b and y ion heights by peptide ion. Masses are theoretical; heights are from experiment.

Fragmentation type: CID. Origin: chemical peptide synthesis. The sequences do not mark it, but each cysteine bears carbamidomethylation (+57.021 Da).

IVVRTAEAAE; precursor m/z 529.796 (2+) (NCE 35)
213.160 , 90 b2 / 219.098 , 150 y2 / 285.192 , 10 b5^2
290.135 , 120 y3 / 312.228 , 20 b3 / 385.232 , 40 b7^2
419.177 , 120 y4 / 420.751 , 300 b8^2 / 423.719 , 20 y8^2
456.269 , 999 b9^2 / 468.329 , 100 b4 / 473.254 , 20 y9^2
490.214 , 30 y5 / 569.377 , 40 b5 / 591.262 , 70 y6
640.414 , 200 b6 / 747.363 , 50 y7 / 769.457 , 320 b7
840.494 , 440 b8 / 846.432 , 310 y8 / 911.531 , 859 b9
945.500 , 10 y9

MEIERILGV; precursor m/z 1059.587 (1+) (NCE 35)
374.174 , 60 b3 / 503.217 , 50 b4 / 557.377 , 410 y5
659.318 , 430 b5 / 686.420 , 30 y6 / 772.402 , 100 b6
799.504 , 999 y7 / 885.486 , 130 b7 / 928.546 , 20 y8
942.508 , 190 b8

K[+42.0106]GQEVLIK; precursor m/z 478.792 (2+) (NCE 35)
147.113 , 490 y1 / 228.134 , 480 b2 / 243.121 , 30 b4^2
260.197 , 669 y2 / 356.193 , 519 b3 / 365.229 , 20 y6^2
373.281 , 949 y3 / 472.349 , 579 y4 / 485.235 , 180 b4
584.304 , 400 b5 / 601.392 , 779 y5 / 697.388 , 719 b6
729.451 , 999 y6 / 786.472 , 909 y7 / 810.472 , 979 b7

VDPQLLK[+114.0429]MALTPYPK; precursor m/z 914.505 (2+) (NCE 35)
407.229 , 20 y3 / 440.214 , 10 b4 / 504.282 , 130 y4
553.298 , 40 b5 / 605.329 , 190 y5 / 666.382 , 80 b6
694.902 , 40 y11^2 / 718.413 , 60 y6 / 758.931 , 20 y12^2
789.451 , 90 y7 / 792.926 , 20 b13^2 / 807.458 , 999 y13^2
841.453 , 20 b14^2 / 864.971 , 50 y14^2 / 920.491 , 60 y8
1039.560 , 30 b8 / 1110.598 , 150 b9 / 1162.629 , 120 y9
1223.682 , 130 b10 / 1275.713 , 80 y10 / 1324.729 , 70 b11
1388.797 , 30 y11 / 1421.782 , 40 b12 / 1584.845 , 50 b13

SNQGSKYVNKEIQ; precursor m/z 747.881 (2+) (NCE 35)
330.141 , 20 b3 / 383.180 , 20 b7^2 / 447.240 , 10 y7^2
474.194 , 10 b5 / 489.736 , 350 b9^2 / 517.298 , 40 y4
553.783 , 10 b10^2 / 583.314 , 40 y10^2 / 602.289 , 40 b6
618.304 , 160 b11^2 / 631.341 , 40 y5 / 647.344 , 50 y11^2
674.846 , 519 b12^2 / 704.365 , 250 y12^2 / 730.409 , 999 y6
765.353 , 50 b7 / 864.421 , 140 b8 / 893.473 , 80 y7
978.464 , 50 b9 / 1021.568 , 30 y8 / 1106.559 , 70 b10
1108.600 , 20 y9 / 1165.621 , 40 y10 / 1235.601 , 80 b11
1348.686 , 50 b12

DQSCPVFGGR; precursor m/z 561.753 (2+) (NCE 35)
175.119 , 143 y1 / 232.140 , 29 y2 / 244.093 , 371 b2
289.162 , 200 y3 / 316.679 , 29 y6^2 / 331.125 , 143 b3
396.695 , 57 y7^2 / 436.230 , 371 y4 / 440.211 , 114 y8^2
491.155 , 257 b4 / 504.240 , 257 y9^2 / 535.299 , 114 y5
632.352 , 999 y6 / 687.277 , 228 b6 / 792.382 , 314 y7
834.345 , 200 b7 / 879.414 , 885 y8 / 948.388 , 114 b9

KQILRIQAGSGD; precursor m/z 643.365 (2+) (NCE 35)
191.066 , 20 y2 / 257.161 , 60 b2 / 278.098 , 60 y3
335.120 , 80 y4 / 370.245 , 110 b3 / 406.157 , 260 y5
440.790 , 80 b7^2 / 476.309 , 320 b8^2 / 483.329 , 130 b4
504.819 , 250 b9^2 / 534.215 , 120 y6 / 548.335 , 569 b10^2
576.846 , 519 b11^2 / 579.317 , 70 y11^2 / 639.430 , 20 b5
752.514 , 320 b6 / 803.401 , 410 y8 / 880.573 , 729 b7
916.485 , 579 y9 / 951.610 , 230 b8 / 1008.631 , 80 b9
1029.569 , 999 y10 / 1157.627 , 679 y11

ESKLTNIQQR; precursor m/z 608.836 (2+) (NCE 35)
431.236 , 333 y3 / 458.261 , 166 b4 / 500.799 , 500 y8^2
544.320 , 916 y4 / 658.363 , 333 y5 / 759.411 , 999 y6
872.495 , 583 y7

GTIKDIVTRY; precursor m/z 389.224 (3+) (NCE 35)
159.076 , 30 b2 / 182.081 , 40 y1 / 220.119 , 50 y3^2
269.653 , 120 y4^2 / 314.687 , 60 b6^2 / 326.195 , 10 y5^2
338.182 , 40 y2 / 364.221 , 430 b7^2 / 383.708 , 480 y6^2
414.745 , 20 b8^2 / 439.230 , 999 y3 / 447.756 , 20 y7^2
492.795 , 70 b9^2 / 504.298 , 190 y8^2 / 515.282 , 30 b5
538.298 , 80 y4 / 628.366 , 410 b6 / 727.435 , 20 b7

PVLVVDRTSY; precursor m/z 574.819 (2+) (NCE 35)
182.081 , 30 y1 / 197.128 , 270 b2 / 269.113 , 50 y2
310.213 , 400 b3 / 370.161 , 30 y3 / 390.242 , 20 b7^2
409.281 , 350 b4 / 420.217 , 20 y7^2 / 440.766 , 70 b8^2
476.759 , 40 y8^2 / 484.282 , 310 b9^2 / 508.349 , 200 b5
526.262 , 90 y4 / 623.376 , 50 b6 / 641.289 , 380 y5
740.357 , 909 y6 / 779.477 , 150 b7 / 839.426 , 659 y7
880.525 , 130 b8 / 952.510 , 999 y8 / 967.557 , 110 b9
1051.578 , 40 y9